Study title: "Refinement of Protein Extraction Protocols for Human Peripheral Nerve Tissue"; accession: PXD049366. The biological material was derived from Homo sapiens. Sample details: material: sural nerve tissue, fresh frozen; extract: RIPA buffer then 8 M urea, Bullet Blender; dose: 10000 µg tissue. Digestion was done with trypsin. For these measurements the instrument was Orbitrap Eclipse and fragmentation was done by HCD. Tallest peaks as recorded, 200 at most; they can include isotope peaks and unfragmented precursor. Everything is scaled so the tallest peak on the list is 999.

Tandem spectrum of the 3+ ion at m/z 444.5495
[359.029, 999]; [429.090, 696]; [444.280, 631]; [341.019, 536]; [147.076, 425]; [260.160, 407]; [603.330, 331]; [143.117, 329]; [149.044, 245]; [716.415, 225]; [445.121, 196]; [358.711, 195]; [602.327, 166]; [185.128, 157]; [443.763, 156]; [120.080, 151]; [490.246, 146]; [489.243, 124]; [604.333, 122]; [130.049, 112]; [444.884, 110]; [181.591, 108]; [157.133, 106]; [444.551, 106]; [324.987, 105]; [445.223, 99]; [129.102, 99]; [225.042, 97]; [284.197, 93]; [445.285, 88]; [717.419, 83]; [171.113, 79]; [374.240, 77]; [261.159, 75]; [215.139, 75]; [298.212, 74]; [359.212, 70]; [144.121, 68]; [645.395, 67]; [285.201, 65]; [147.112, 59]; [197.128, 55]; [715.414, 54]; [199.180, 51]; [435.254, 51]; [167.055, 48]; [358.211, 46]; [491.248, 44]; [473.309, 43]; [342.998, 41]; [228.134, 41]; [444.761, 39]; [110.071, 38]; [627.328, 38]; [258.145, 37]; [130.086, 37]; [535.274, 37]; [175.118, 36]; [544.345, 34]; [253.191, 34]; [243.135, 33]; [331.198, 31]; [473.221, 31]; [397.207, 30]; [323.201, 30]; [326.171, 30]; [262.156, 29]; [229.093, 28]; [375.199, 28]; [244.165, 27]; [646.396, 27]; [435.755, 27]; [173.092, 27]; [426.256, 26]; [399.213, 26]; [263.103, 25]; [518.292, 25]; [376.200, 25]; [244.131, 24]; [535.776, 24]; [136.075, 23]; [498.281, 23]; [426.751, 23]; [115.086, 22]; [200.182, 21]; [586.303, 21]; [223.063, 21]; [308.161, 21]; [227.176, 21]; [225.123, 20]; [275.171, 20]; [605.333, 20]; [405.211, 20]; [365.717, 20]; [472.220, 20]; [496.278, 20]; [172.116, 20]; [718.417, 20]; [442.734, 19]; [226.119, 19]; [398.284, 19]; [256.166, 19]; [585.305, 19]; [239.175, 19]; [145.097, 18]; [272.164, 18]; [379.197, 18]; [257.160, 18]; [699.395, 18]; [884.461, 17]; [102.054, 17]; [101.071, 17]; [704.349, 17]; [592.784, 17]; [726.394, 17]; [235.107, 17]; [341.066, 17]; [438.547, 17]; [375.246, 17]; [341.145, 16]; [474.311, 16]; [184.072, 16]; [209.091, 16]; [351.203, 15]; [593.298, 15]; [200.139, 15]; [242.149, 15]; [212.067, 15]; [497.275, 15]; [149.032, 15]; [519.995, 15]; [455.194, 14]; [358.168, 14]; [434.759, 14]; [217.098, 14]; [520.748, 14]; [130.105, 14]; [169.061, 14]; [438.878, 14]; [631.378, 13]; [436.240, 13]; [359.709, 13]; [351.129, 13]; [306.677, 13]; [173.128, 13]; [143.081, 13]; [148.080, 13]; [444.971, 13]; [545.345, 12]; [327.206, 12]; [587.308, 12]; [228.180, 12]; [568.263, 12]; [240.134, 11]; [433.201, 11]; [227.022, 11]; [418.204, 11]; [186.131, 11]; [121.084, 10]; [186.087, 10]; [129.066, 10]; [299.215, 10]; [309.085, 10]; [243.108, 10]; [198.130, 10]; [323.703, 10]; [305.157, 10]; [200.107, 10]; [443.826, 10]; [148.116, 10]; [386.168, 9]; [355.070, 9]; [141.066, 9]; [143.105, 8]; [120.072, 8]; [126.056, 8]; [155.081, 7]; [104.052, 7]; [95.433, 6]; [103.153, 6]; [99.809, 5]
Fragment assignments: 175.12 is y1+, 262.16 is y2+, 399.21 is y3+, 200.11 is y3++, 498.28 is y4+, 627.33 is y5+, 726.39 is y6+, 884.46 is y8+, 442.73 is y8++, 535.27 is y10++, 592.78 is y11++, 263.10 is b2+, 305.16 is y5-H2O++, 235.11 is a2+, 438.55 is precursor-H2O+++, 444.55 is precursor+++, 101.07 is imm. Q, 102.05 is imm. E, 110.07 is imm. H, 120.08 is imm. F, 121.08 is imm. F isotope, 438.88 is precursor-H2O+++ isotope, 444.88 is precursor+++ isotope, 445.22 is precursor+++ 2nd isotope, 535.78 is y10++ isotope
Top hit: FDGQSAVEVHSR, high, 85% or anything else, very low, 15%
Chemical formula: C56H86N18O20
Precursor error: +0.1 ppm
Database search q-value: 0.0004
Species: Homo sapiens
Peptide ends: one end was not made by the enzyme
Order taken from the database: G3-Q4, S5-A6